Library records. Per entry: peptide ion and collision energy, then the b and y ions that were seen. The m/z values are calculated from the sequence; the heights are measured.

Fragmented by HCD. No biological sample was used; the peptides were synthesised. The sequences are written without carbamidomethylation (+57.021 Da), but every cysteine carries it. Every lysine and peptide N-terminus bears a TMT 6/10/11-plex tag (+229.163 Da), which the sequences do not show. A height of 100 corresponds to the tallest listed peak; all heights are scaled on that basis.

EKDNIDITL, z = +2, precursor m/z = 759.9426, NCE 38
[
	587.329  100 b6 2+
	473.274  12 b4 2+
	643.871  8 b7 2+
	233.150  7 y2
	529.816  6 b5 2+
	694.395  3 b8 2+
	1173.652  3 b6
	359.213  2 b1
	132.102  1 y1
	831.498  1 b3
	945.541  1 b4
]

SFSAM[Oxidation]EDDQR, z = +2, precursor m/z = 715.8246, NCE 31
[
	303.178  100 y2
	1128.472  24 b8
	418.204  15 y3
	175.119  6 y1
	317.202  6 b1
	622.340  6 b4
	1013.445  6 b7
	464.271  4 b2
	533.231  4 y4
	551.303  4 b3
	769.375  3 b5
	662.274  2 y5
	898.418  2 b6
	967.379  2 y8
	1114.447  2 y9
	1256.530  2 b9
]

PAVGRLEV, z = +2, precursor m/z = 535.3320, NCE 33
[
	476.793  100 b7 2+
	355.729  61 b5 2+
	497.328  45 b3
	398.260  27 b2
	573.336  18 y5
	412.271  15 b6 2+
	743.441  14 y7
	672.404  9 y6
	247.129  8 y2
	554.350  8 b4
	118.086  6 y1
]

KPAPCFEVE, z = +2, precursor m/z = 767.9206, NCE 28
[
	644.860  100 b7 2+
	694.394  70 b8 2+
	780.323  29 y6
	587.428  28 b1
	755.518  27 b3
	580.339  19 b6 2+
	506.804  13 b5 2+
	948.413  9 y8
	247.129  5 y2
	1288.712  3 b7
	148.060  2 y1
	1159.670  2 b6
	684.481  1 b2
	1012.601  1 b5
]

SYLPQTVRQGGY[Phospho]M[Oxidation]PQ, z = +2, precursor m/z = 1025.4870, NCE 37
[
	593.350  100 b3
	480.266  98 b2
	244.129  55 y2
	317.202  43 b1
	830.408  27 b12 2+
	587.843  10 b8 2+
	708.893  10 b11 2+
	818.461  10 b5
	147.076  9 y1
	1018.577  9 b7
	919.509  8 b6
	651.872  5 b9 2+
	680.383  5 b10 2+
	903.926  5 b13 2+
	1457.624  4 y12
	391.165  3 y3
]

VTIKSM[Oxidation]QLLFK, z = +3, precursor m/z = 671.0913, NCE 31
[
	523.344  100 y2
	688.423  94 b8 2+
	636.428  83 y3
	842.018  70 y10 2+
	744.965  65 b9 2+
	329.239  58 b1
	631.881  46 b7 2+
	749.512  44 y4
	450.818  42 b4 2+
	376.276  37 y1
	567.852  32 b6 2+
	494.334  30 b5 2+
	818.499  30 b10 2+
	877.571  28 y5
	430.286  17 b2
	791.494  15 y9 2+
	734.952  14 y8 2+
	1111.638  11 y7
	543.370  7 b3
]

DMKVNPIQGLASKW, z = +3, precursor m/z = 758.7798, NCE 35
[
	523.807  100 b5 2+
	628.875  48 b7 2+
	572.333  46 b6 2+
	614.866  39 y9 2+
	692.905  29 b8 2+
	890.530  29 y6
	721.422  27 y11 2+
	720.424  23 y4
	1018.588  22 y7
	649.387  19 y3
	466.786  13 b4 2+
	1046.607  11 b5
	833.496  10 b3
	777.958  9 b10 2+
	1228.725  9 y9
	345.197  8 b1
	417.258  8 y5 2+
	562.355  8 y2
	813.476  6 b11 2+
	476.238  3 b2
	932.564  3 b4
	965.571  3 y13 2+
	856.992  2 b12 2+
	1131.672  2 y8
	1256.744  2 b7
	1342.768  2 y10
	1441.824  1 b9
]

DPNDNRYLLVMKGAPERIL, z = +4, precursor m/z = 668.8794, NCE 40
[
	345.197  100 b1
	671.320  79 b4
	668.066  75 y15 3+
	776.773  54 y18 3+
	682.712  25 b14 3+
	728.450  23 y11 2+
	471.236  20 b6 2+
	671.908  20 y10 2+
	622.373  18 y9 2+
	755.441  14 y7
	866.523  14 y13 2+
	659.033  13 b13 3+
	627.382  11 y5
	758.077  11 b16 3+
	401.287  10 y3
	556.293  10 b3
	784.992  9 y12 2+
	665.851  8 b9 2+
	132.102  5 y1
	245.186  5 y2
	556.853  5 y8 2+
	715.385  5 b10 2+
	552.767  4 b7 2+
	609.309  4 b8 2+
	715.063  4 b15 3+
	442.250  3 b2
]

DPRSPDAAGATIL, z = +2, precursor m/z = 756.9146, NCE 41
[
	345.197  100 b1
	548.783  19 b9 2+
	449.235  18 b6 2+
	584.301  16 b10 2+
	1168.632  12 y12
	897.463  10 b6
	634.825  8 b11 2+
	245.186  5 y2
	520.272  4 b8 2+
	484.754  3 b7 2+
	132.102  2 y1
	442.250  2 b2
	1096.558  2 b9
	598.351  1 b3
	1167.596  1 b10
]